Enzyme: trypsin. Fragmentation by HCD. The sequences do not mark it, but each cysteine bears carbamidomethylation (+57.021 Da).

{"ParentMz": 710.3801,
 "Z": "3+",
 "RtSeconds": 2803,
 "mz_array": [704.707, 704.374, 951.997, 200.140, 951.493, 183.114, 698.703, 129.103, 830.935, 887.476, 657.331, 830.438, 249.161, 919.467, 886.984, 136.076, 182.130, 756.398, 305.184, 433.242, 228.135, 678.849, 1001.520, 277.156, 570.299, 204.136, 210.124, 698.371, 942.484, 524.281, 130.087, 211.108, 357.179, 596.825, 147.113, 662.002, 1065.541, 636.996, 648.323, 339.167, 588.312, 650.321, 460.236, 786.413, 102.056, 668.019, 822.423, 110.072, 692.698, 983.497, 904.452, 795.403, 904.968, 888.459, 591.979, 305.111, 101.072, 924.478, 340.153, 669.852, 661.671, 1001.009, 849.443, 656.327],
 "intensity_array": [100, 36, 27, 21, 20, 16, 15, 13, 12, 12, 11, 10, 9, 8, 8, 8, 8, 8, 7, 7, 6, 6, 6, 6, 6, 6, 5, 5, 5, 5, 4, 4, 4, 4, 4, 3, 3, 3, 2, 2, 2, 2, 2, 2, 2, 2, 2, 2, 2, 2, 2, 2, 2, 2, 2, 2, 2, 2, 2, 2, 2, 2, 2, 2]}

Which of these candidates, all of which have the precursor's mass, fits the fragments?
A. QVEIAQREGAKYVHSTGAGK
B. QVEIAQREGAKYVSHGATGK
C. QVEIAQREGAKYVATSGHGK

The peptide is QVEIAQREGAKYVSHGATGK (B).

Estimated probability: 99%
Matched peaks: 101.072 [a1], 102.056 [imm. E], 110.072 [imm. H], 129.103 [y1-H2O], 130.087 [y1-NH3], 136.076 [imm. Y], 147.113 [y1], 200.140 [a2], 204.136 [y2], 210.124 [b2-H2O], 211.108 [b2-NH3], 228.135 [b2], 305.184 [y3], 339.167 [b3-H2O], 340.153 [b3-NH3], 357.179 [b3], 433.242 [y5], 460.236 [y9(2+)], 524.281 [y10(2+)], 570.299 [y6], 588.312 [y12(2+)], 596.825 [b11-H2O(2+)], 657.331 [y7], 678.849 [b12-NH3(2+)], 704.374 [parent-H2O(3+)], 704.707 [parent-NH3(3+)], 756.398 [y8], 786.413 [y15-NH3(2+)], 830.438 [y16(2+)], 830.935 [y16(2+) iso1], 886.984 [y17(2+)], 904.452 [b17-NH3(2+)], 919.467 [y9], 942.484 [y18-H2O(2+)], 951.493 [y18(2+)], 951.997 [y18(2+) iso1], 983.497 [b19-NH3(2+)], 1001.009 [y19(2+)], 1065.541 [b10-NH3]